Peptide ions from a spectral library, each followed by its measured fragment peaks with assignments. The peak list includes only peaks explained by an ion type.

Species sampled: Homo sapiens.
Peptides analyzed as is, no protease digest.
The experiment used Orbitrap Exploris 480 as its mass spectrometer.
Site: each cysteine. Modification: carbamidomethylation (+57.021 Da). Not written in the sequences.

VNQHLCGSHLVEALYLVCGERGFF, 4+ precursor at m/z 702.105
(102.055,4%)[imm. E] (120.081,26%)[imm. F] (133.043,13%)[imm. C(cam)]
(136.076,56%)[imm. Y] (166.086,21%)[y1] (436.690,16%)[y7++]
(486.226,8%)[y8++] (517.236,6%)[b9++] (573.778,10%)[b10++]
(623.312,11%)[b11++] (655.321,3%)[y5] (687.834,23%)[b12++]
(712.342,40%)[y6] (723.352,100%)[b13++] (779.894,90%)[b14++]
(831.750,7%)[b22+++] (861.427,69%)[b15++] (872.373,85%)[y7]
(917.969,24%)[b16++] (967.498,5%)[b17++] (971.442,30%)[y8]
(1084.525,5%)[y9]
Posterior probability: 90%

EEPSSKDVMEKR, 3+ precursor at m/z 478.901
(102.055,8%)[a1] (104.053,3%)[imm. M] (157.097,4%)[int(PS-CO)]
(167.082,4%)[int(PS-H2O)] (175.119,6%)[y1] (185.092,3%)[int(PS)]
(231.097,30%)[a2] (241.082,17%)[b2-H2O] (259.093,13%)[b2]
(282.153,4%)[y4++] (303.214,10%)[y2] (331.687,14%)[y5++]
(392.873,72%)[y10+++] (432.256,7%)[y3] (453.248,4%)[y7++]
(472.898,43%)[prec-H2O+++] (496.762,10%)[y8++] (515.244,4%)[int(PSSKD)]
(531.274,5%)[y9-H2O++] (540.280,28%)[y9++] (563.297,11%)[y4]
(579.799,6%)[y10-H2O++] (588.806,100%)[y10++] (662.367,6%)[y5]
(755.320,7%)[b7-H2O] (777.392,11%)[y6] (992.522,5%)[y8]
(1079.547,4%)[y9]
Posterior probability: 99%

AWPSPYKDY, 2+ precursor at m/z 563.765
(136.076,12%)[imm. Y] (230.129,49%)[a2] (258.124,60%)[b2]
(343.164,13%)[y5++] (389.218,12%)[int(PYK)] (425.207,14%)[y3]
(435.206,100%)[y7++] (504.245,9%)[int(PYKD)] (573.301,9%)[int(PSPYK)]
(685.319,75%)[y5] (688.332,10%)[int(PSPYKD)] (772.351,25%)[y6]
(869.405,97%)[y7]
Posterior probability: 99%